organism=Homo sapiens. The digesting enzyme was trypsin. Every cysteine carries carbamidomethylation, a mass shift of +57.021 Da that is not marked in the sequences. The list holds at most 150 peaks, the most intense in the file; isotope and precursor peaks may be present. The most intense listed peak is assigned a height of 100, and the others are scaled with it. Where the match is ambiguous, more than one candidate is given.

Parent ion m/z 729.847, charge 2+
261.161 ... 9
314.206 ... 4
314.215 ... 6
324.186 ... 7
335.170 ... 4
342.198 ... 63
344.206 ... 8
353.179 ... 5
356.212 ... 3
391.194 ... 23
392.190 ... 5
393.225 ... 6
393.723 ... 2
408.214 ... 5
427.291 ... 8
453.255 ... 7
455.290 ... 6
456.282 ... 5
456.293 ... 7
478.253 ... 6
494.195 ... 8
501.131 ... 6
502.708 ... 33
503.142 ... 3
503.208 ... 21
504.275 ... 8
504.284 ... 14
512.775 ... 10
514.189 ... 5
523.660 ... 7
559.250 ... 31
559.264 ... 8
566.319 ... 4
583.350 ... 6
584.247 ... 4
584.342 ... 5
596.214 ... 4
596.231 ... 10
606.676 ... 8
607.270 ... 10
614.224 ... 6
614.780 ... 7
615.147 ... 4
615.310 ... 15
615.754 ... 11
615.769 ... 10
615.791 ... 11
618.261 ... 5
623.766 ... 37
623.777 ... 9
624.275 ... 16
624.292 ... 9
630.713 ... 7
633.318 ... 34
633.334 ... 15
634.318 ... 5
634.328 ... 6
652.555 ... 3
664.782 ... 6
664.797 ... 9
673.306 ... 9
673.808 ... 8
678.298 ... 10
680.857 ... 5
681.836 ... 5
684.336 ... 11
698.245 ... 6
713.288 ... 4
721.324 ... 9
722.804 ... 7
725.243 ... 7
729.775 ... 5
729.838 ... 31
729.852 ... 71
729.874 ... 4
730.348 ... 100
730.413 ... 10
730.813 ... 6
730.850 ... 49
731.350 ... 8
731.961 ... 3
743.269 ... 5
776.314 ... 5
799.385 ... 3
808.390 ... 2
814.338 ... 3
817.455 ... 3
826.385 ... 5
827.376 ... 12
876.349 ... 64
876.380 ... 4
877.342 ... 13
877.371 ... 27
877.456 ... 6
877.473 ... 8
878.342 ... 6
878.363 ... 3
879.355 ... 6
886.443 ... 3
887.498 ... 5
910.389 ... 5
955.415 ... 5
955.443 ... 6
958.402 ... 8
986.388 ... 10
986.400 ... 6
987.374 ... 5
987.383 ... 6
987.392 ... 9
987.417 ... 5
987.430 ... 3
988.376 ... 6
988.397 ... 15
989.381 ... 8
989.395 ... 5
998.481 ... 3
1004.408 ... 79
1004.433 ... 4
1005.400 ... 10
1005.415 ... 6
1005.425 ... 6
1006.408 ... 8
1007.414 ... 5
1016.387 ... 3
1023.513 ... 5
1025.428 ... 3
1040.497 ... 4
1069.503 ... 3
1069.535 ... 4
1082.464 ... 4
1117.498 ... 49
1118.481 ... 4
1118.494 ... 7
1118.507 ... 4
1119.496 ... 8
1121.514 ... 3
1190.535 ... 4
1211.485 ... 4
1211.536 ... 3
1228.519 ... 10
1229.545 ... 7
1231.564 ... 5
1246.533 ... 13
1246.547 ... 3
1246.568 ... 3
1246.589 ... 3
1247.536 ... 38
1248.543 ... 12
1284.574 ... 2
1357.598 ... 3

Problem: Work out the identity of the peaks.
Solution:
391.19: y3
504.28: y4
633.32: y5
876.35: y6
1004.41: y7
502.71: y7^2
1117.50: y8
559.25: y8^2
1246.53: y9
623.77: y9^2
673.31: y10^2
342.20: b3
455.29: b4
583.35: b5
826.39: b6
955.42: b7
1284.57: b10
615.31: y5-18
986.40: y7-18
987.37: y7-17
494.20: y7-17^2
1228.52: y9-18
664.80: y10-17^2
324.19: b3-18
566.32: b5-17
314.21: a3
427.29: a4
680.86: prec-98^2
721.32: prec-17^2
729.85: prec^2
614.22: int(EIQY(ph))
503.21: y7^2+i
634.32: y5+i
673.81: y10^2+i
730.35: prec^2+i
730.85: prec^2+2i
731.35: prec^2+3i
1005.42: y7+i
1118.49: y8+i
1118.51: y8+i
1119.50: y8+2i

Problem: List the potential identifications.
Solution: LVEIQY(ph)ELTDR
Est. probability: 99%

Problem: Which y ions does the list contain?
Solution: y3, y4, y5, y6, y7, y8, y9 and y10.

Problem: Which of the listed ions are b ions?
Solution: b3, b4, b5, b6, b7 and b10.

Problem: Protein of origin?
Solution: ARF GTPase-activating protein GIT2 (GIT2, Q14161), residues 219 to 229.

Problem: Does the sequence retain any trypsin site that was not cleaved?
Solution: None were missed.